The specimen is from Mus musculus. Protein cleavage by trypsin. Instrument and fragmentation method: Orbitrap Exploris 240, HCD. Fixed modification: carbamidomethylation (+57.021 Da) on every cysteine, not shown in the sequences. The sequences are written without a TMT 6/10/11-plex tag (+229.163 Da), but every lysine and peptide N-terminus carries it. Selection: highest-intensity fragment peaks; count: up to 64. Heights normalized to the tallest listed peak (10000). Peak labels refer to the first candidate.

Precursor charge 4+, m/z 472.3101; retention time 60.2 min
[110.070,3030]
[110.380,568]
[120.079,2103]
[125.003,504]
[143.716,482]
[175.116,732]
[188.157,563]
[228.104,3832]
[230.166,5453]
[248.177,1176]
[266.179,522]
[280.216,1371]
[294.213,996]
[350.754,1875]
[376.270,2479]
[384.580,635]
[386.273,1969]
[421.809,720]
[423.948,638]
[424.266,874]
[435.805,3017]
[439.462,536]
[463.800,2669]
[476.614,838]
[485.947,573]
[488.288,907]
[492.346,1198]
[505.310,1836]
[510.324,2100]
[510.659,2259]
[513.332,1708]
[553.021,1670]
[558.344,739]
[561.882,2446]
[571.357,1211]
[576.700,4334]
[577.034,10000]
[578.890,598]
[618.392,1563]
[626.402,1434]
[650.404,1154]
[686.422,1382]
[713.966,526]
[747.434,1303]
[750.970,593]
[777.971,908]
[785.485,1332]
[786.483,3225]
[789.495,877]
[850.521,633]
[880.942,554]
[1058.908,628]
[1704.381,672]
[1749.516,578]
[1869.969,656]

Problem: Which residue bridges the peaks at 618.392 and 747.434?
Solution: Between the peaks lies a gap of 129.042, matching glutamate (E), for which the residue mass is 129.043.

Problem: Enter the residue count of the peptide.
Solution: Length: 10 residues.

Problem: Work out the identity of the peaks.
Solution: whole tag = 230.166 | b1++ = 294.213 | b2++ = 350.754 | y1+ = 376.270 | b3++ = 386.273 | b4++ = 435.805 | y2-NH3+ = 488.288 | b5++ = 492.346 | y2+ = 505.310 | y7++ = 558.344 | b6-NH3++ = 561.882 | y3+ = 618.392 | b7-NH3++ = 626.402 | y9++ = 650.404 | y4+ = 747.434

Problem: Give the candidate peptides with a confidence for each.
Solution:
1. KLAVLRELEK 99%

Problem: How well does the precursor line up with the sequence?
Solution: The calculated m/z equals 472.3156; accordingly, the error equals -11.6 ppm.

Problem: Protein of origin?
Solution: Phosphofurin acidic cluster sorting protein 2 (Pacs2, Q3V3Q7), residues 48 to 57.

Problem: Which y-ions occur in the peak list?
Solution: y1, y2, y3, y4, y7 and y9.